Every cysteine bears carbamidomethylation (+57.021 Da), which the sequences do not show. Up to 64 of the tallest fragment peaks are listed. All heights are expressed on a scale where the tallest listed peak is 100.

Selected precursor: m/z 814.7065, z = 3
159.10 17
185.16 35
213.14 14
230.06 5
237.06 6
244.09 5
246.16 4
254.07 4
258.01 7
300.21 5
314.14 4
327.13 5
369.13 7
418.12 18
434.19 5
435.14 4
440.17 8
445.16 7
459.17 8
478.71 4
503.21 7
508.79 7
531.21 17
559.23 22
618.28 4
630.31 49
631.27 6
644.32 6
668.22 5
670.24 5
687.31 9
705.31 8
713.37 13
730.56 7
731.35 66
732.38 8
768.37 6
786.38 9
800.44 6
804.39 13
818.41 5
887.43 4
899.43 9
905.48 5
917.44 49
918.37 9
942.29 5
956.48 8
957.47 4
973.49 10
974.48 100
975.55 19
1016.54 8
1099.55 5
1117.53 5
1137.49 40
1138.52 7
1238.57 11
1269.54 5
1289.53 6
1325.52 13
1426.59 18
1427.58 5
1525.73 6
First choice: LVSSPCCIVTSTYGWTANMER[+10.0083]
Certainty: 0.99
Alternatives: none found
PTMs: a heavy SILAC label on R21 | Chemical formula: C97[13C]6H162N24[15N]4O34S3 | Monoisotopic mass: 2441.1053 Da | Share of listed intensity explained: 73% | Backbone bonds with an ion: 15 of 20 | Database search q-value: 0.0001 | Protein match: Heat shock protein HSP 90-beta (HSP90AB1, P08238) | Residues the ladder does not order: L1-V2, S4-C6, I8-V9, G14-W15
Fragment ions:
159.10 17 imm(W)
185.16 35 y1
213.14 14 b2
230.06 5 ?
237.06 6 ?
244.09 5 ?
246.16 4 ?
254.07 4 ?
258.01 7 ?
300.21 5 b3
314.14 4 y2
327.13 5 ?
369.13 7 b4-H2O
418.12 18 ?
434.19 5 ?
435.14 4 ?
440.17 8 ?
445.16 7 y3
459.17 8 ?
478.71 4 ?
503.21 7 ?
508.79 7 ?
531.21 17 ?
559.23 22 y4
618.28 4 ?
630.31 49 y5
631.27 6 y5+i
644.32 6 b6
668.22 5 ?
670.24 5 ?
687.31 9 ?
705.31 8 y12-NH3²⁺ or y12-H2O²⁺
713.37 13 y6-H2O
730.56 7 ?
731.35 66 y6
732.38 8 y6+i
768.37 6 ?
786.38 9 b7-H2O
800.44 6 ?
804.39 13 b7
818.41 5 ?
887.43 4 ?
899.43 9 b8-H2O or y7-H2O
905.48 5 ?
917.44 49 y7 or b8
918.37 9 ?
942.29 5 ?
956.48 8 y8-H2O
957.47 4 ?
973.49 10 ?
974.48 100 y8
975.55 19 y8+i
1016.54 8 b9
1099.55 5 b10-H2O
1117.53 5 b10
1137.49 40 y9
1138.52 7 y9+i
1238.57 11 y10
1269.54 5 ?
1289.53 6 ?
1325.52 13 y11
1426.59 18 y12
1427.58 5 y12+i
1525.73 6 ?

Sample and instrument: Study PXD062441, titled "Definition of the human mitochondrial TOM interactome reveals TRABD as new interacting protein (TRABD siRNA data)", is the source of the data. Organism(s): Homo sapiens. Sample conditions: strain: HEK293 Flp-In T-REx; material: whole cell lysate; medium: SILAC DMEM high glucose with 10% dialyzed FBS; time: 72 h after siRNA transfection; silac mix: TRABD siRNA versus non-targeting siRNA. Protease for the digest: trypsin. Fragmentation: HCD; instrument: Orbitrap Ascend. Expect fragment mass errors of up to 0.5 m/z.